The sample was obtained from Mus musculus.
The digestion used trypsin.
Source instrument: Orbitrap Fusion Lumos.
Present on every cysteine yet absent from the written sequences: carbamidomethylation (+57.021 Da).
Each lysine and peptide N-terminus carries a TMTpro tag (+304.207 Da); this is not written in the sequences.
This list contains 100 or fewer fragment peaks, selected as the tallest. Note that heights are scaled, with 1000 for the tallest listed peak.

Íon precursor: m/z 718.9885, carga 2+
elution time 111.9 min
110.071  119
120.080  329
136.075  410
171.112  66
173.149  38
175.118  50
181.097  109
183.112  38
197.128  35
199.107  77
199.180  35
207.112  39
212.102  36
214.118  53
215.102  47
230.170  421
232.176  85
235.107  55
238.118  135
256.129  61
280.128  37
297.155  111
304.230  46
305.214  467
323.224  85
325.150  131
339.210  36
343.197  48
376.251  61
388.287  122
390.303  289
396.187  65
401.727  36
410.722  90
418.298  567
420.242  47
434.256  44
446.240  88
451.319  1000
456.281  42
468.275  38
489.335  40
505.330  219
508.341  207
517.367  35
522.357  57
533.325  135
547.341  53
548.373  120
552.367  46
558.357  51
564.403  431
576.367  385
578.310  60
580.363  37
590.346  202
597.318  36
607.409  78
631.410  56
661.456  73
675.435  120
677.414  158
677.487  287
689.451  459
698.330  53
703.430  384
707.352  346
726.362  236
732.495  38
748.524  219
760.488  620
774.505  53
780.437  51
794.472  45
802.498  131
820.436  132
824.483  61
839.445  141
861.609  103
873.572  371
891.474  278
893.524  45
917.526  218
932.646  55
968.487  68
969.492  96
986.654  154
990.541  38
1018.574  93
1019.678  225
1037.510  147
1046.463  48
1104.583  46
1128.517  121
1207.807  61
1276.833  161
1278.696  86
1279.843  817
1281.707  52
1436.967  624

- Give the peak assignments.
  y1 451.319
y2 564.403
y3 677.487
y4 748.524
y5 861.609
y6 932.646
y7 1019.678
b1 418.298
b2 505.330
b3 576.367
b4 689.451
b5 760.488
b6 873.572
b7 986.654
b3-H2O 558.357
a1 390.303
a3 548.373
a4 661.456
a5 732.495
precursor 1436.967
int(SALA) 343.197
cleaved tag 305.214

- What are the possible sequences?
  ISALALLK
Est. probability: 0.99

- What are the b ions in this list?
  b1, b2, b3, b4, b5, b6 and b7.

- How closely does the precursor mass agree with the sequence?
  That is an error of +0.1 ppm, since the calculated m/z is 718.9884.

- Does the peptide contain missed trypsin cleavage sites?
  No missed sites.

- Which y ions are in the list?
  y1, y2, y3, y4, y5, y6 and y7.